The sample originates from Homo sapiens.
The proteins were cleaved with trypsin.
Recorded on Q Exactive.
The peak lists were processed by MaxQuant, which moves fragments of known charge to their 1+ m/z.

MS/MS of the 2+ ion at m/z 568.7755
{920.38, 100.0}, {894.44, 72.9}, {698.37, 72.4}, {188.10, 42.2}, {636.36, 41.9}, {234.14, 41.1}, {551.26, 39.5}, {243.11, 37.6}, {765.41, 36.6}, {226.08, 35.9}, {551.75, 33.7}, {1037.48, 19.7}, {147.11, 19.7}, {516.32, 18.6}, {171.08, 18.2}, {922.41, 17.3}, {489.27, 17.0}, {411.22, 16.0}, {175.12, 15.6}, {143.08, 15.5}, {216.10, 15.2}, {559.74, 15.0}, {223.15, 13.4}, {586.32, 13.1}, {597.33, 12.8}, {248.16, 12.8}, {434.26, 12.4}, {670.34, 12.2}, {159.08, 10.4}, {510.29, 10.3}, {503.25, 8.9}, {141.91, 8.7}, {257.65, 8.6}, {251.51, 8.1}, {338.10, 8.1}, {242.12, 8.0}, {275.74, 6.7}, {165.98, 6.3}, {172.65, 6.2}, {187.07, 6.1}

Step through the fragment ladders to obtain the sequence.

The precursor appears at m/z 568.7755 with charge 2+; its neutral mass is 1135.536 Da.

y ladder, starting at 19.018 for water plus a proton, read from the C-terminus:
y1 147.11: +128.09 = K
y2 234.14: +87.03 = S
y4 434.26: +200.12 = a gap that may be L/I + S, or T + V (this step gives no order)
y6 636.36: +202.10 = maybe T + T
y7 765.41: +129.05 = E
y8 894.44: +129.03 = E
From the last y ion up to MH+: 242.10 = a gap that may be N + Q (this step gives no order)

Combined: [242.10]EE[202.10][200.12]SK. These steps give only the mass of each gap.

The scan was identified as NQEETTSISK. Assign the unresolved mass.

242.10 Da is NQ, whose residues add up to 242.102.
202.10 Da is TT, whose residues add up to 202.095.
200.12 Da is SI, whose residues add up to 200.116.
Calculated mass 1135.536 Da; observed 1135.536 Da.

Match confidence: high, 99%
Interpreted peaks:
894.44	y8
636.36	y6
234.14	y2
243.11	b2
765.41	y7
226.08	b2-NH3
147.11	y1
434.26	y4